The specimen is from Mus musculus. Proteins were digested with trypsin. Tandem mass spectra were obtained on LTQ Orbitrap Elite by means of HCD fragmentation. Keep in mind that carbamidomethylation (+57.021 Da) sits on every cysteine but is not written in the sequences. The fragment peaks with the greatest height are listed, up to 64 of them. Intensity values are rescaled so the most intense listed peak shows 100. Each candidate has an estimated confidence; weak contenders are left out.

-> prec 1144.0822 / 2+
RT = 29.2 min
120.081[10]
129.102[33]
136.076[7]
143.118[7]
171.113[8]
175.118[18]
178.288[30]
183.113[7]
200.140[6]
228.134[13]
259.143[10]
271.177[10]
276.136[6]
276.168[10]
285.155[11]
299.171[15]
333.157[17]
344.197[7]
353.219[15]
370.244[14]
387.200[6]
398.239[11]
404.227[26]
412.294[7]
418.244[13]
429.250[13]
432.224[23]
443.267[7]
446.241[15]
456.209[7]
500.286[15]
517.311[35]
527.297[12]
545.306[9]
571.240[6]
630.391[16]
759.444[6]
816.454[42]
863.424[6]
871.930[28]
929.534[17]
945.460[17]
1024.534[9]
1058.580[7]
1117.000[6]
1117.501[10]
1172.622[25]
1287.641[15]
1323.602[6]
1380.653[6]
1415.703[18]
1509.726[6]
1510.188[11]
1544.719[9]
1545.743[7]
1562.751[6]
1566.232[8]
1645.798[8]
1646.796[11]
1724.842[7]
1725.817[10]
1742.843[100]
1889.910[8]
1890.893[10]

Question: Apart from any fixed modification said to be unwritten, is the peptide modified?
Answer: None to report.

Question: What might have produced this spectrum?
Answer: VGIGAFPTEQDNEIGELLQTR
Confidence: 0.99

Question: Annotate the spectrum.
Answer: y15 (1742.84), y7 (816.45), y4 (517.31), a2 (129.10), y15 2+ (871.93), y3 (404.23), y10 (1172.62), y12 (1415.70), y1 (175.12), y8 (929.53), y16 2+ (945.46), y5 (630.39), y4-NH3 (500.29), GIGA internal (299.17), y11 (1287.64), a5 (370.24), GIG internal (228.13), b6-H2O (527.30), y14 M+1 (1646.80), b5 (398.24), Imm-F (120.08), y2-NH3 (259.14), y15-NH3 (1725.82), y2 (276.17), b6 (545.31), y14 (1645.80), y16 (1889.91), GI internal (171.11), y9 (1058.58), PTEQ internal (456.21), y15-H2O (1724.84), GI-CO internal (143.12), y3-NH3 (387.20), y6 (759.44), GAF internal (276.14), y15-NH3 2+ (863.42)